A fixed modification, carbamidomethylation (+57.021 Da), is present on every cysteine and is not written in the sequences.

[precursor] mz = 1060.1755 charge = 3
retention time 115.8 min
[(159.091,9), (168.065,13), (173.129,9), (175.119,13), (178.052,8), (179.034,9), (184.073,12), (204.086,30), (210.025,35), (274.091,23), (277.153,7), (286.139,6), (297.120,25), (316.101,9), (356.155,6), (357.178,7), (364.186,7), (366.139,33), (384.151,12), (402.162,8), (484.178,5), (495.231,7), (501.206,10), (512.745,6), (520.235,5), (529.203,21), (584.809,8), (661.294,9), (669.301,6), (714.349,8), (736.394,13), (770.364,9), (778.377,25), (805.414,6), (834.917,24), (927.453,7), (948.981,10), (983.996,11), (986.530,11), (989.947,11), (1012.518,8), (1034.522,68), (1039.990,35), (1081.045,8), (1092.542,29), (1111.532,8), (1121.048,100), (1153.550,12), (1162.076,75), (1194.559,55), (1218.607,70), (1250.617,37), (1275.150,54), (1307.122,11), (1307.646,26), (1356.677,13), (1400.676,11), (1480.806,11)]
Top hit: EGQSYLLM[+15.9949]GDTAN[+0.9840]LIQSGDRFEYVLGER
P(correct): 40%
Other contenders: nothing close
Fragment matches:
  175.119 y1
  736.394 y6
  1012.518 y8
  584.809 y9^2+
  714.349 y12^2+
  778.377 y13^2+
  834.917 y14^2+
  948.981 y16^2+
  1092.542 y19^2+
  1121.048 y20^2+
  1194.559 y21^2+
  1307.646 y23^2+
  402.162 b4
  297.120 b3-18
  384.151 b4-18
  1400.676 b25-18^2+
  364.186 int SYL

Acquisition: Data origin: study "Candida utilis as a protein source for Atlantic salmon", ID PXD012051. The sample analysed here came from Salmo salar. Sample details: material: blood plasma. Proteolysis: trypsin. Analysis was carried out on Q Exactive.